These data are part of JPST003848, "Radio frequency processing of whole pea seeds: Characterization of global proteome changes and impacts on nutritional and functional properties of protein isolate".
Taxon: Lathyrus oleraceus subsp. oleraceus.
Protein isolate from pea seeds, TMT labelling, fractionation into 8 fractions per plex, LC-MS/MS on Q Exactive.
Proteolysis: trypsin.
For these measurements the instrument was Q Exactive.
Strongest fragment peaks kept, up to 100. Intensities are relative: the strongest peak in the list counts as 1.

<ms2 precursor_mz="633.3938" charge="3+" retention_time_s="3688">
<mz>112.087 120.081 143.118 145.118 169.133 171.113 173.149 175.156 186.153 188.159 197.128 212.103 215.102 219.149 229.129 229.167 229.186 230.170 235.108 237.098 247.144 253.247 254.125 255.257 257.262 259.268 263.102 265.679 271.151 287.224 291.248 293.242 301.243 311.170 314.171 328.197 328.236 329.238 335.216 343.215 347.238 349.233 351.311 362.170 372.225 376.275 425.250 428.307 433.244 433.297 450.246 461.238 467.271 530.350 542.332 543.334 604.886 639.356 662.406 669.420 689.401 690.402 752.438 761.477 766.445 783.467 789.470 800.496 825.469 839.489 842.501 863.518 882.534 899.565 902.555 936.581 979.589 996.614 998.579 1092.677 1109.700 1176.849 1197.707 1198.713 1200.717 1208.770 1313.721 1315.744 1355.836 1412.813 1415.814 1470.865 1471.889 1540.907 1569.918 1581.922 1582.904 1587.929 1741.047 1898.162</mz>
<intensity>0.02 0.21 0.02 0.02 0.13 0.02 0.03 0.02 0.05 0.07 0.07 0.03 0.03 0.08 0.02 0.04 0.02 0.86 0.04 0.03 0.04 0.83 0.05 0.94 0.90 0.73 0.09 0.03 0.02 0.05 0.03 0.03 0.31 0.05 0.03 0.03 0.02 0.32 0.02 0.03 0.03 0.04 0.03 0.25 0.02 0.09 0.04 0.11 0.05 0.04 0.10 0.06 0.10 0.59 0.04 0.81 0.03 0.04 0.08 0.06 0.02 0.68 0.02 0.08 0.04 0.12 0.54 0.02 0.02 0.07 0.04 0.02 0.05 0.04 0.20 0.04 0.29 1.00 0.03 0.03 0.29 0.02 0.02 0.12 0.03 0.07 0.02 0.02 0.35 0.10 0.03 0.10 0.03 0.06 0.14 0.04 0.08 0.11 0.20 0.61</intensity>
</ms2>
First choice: (tmt)-VVDFVIPVNRPGK(tmt) - 99%
Formula: C83[13C]8H150N20[15N]2O21
Calculated mass: 1897.1555 Da
Bond coverage: 11 of 12
Precursor neutral mass: 1897.160 Da
Residues the ladder does not order: N9-R10
Fragment assignments:
y1 376.275
y2 433.297
y3 530.350
y3^2 265.679
y5 800.496
y6 899.565
y7 996.614
y8 1109.700
y9 1208.770
y9^2 604.886
y10 1355.836
y11 1470.865
y12 1569.918
b1 329.238
b2 428.307
b3 543.334
b4 690.402
b5 789.470
b6 902.555
y4-NH3 669.420
y4-NH3^2 335.216
y5-NH3 783.467
y6-NH3 882.534
y7-NH3 979.589
y8-NH3 1092.677
a1 301.243
a4 662.406
a5 761.477
p 1898.162
int(PV-CO) 169.133
int(PV) 197.128
int(VD) 215.102
int(FV-CO) 219.149
int(DF-CO) 235.108
int(FV) 247.144
int(DF) 263.102
int(NR) 271.151
int(PVN) 311.170
int(VDF) 362.170
int(VDFV) 461.238
int(PVNR) 467.271
immonium R-NH3 112.087
immonium F 120.081
tag ion 230.170